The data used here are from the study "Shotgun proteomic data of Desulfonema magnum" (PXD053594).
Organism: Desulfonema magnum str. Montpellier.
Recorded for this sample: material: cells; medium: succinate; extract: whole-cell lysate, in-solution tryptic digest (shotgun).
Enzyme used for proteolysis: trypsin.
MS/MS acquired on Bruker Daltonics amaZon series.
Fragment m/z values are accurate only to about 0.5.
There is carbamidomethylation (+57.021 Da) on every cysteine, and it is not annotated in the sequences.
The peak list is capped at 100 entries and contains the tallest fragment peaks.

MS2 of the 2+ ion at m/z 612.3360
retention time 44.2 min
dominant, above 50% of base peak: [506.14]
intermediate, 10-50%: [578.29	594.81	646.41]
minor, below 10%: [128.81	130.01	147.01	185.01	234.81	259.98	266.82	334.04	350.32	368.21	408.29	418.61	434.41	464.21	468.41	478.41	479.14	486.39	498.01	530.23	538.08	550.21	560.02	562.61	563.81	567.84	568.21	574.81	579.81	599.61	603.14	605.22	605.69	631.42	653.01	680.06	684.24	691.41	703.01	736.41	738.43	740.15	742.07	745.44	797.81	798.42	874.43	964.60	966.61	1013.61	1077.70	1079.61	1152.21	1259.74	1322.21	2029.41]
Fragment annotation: b(3) 350.32, y(4) 486.39, y(8)^2 506.14, b(5) 578.29, precursor-H2O^2 603.14, y(5) 646.41, b(6) 738.43, y(6) 745.44, y(7) 874.43, b(8) 964.60, b(9) 1077.70
Best match: VIHEVCPELK
Estimated confidence: 99%
Theoretical neutral mass: 1222.6380 Da; Precursor mass error: +15.9 ppm; Matched intensity: 55%; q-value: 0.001; Protein match: AMP binding domains-containing protein (dnm_037090, A0A975GNE0); Organism: Desulfonema magnum; Measured neutral mass: 1222.657 Da; Order not fixed by the main ion series: V1-I2, P7-E8